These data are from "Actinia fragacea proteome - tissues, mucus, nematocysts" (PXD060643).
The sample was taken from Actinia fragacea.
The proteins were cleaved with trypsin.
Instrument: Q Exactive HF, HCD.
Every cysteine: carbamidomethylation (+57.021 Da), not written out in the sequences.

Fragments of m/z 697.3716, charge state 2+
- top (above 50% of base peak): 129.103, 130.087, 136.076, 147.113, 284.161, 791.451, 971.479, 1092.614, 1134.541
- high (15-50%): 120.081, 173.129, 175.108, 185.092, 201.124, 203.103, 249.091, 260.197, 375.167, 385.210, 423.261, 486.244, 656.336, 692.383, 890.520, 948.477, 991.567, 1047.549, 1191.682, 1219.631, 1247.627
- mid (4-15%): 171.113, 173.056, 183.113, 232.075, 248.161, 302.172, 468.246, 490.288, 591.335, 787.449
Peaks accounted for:
- y1+, 147.113
- y2+, 260.197
- y3+, 423.261
- b6+, 656.336
- b7++, 385.210
- b9+, 971.479
- b9++, 486.244
- b10+, 1134.541
- b11+, 1247.627
- y1-H2O+, 129.103
- y1-NH3+, 130.087
- a11+, 1219.631
- immonium Y, 136.076
First choice: STRVPDISDYIK (90%)
PTMs: none; Elemental formula: C61H100N16O21; Calculated monoisotopic mass: 1392.7249 Da; Mass error: +2.7 ppm; Observed mass: 1392.729 Da; Residues whose order the peaks leave open: S1-D6, S8-D9
Probably mixed in: TTVTTVVTTIETK [z=2] - b2+ 203.103, y2+ 248.161, b3+ 302.172, y4+ 490.288, y5+ 591.335, y6+ 692.383, y7+ 791.451, y8+ 890.520, y9+ 991.567, y10+ 1092.614, y11+ 1191.682